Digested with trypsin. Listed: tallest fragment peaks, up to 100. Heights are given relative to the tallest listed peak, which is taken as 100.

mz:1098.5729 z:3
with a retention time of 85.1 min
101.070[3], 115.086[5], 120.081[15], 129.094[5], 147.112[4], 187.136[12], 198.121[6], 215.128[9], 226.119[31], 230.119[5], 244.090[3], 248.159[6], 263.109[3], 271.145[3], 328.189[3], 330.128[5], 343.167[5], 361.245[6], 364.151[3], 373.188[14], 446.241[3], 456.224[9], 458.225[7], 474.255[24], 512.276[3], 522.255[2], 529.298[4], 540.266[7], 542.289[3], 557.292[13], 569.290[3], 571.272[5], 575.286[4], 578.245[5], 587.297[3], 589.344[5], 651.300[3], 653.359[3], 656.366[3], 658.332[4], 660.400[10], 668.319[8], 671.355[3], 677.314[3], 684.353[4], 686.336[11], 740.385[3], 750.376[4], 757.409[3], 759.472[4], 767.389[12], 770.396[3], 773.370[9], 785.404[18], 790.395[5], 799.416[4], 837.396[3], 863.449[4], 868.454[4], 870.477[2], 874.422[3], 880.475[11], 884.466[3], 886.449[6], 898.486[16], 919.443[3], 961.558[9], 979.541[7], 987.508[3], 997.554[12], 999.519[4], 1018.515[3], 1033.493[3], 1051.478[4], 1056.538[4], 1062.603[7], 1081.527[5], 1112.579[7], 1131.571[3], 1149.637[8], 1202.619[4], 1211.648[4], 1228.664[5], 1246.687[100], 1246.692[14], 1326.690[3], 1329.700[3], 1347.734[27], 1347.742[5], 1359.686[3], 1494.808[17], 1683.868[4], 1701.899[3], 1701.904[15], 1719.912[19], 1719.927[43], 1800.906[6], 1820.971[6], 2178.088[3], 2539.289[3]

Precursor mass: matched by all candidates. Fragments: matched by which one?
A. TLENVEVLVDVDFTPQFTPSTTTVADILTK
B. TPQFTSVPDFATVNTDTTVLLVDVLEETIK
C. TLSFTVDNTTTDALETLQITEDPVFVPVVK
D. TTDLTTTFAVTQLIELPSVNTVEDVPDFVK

TLENVEVLVDVDFTPQFTPSTTTVADILTK, choice A. Totals of matched b and y ions: 21 for A, 3 for B, 1 for C and 1 for D.

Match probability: 0.99
Explained peaks: 1246.69 [y12]; 226.12 [internal-PQ]; 1347.73 [y13]; 1719.91 [y16]; 785.40 [b7]; 1494.81 [y14]; 898.49 [b8]; 120.08 [immonium F]; 1701.90 [y16-18]; 373.19 [internal-PQF]; 557.29 [b5]; 997.55 [b9]; 767.39 [b7-18]; 880.48 [b8-18]; 686.34 [b6]; 660.40 [y6]; 961.56 [y9]; 1149.64 [y11]; 668.32 [b6-18]; 1112.58 [b10]; 1062.60 [y10]; 458.23 [b4]; 979.54 [b9-18]; 540.27 [b5-17]; 1820.97 [y17]; 361.25 [y3]; 248.16 [y2]; 1228.66 [y12-18]; 330.13 [internal-DVD]; 147.11 [y1]; 1211.65 [b11]; 529.30 [a5]; 1326.69 [b12]; 101.07 [immonium Q]; 364.15 [internal-DFT]; 328.19 [internal-VEV]; 757.41 [a7]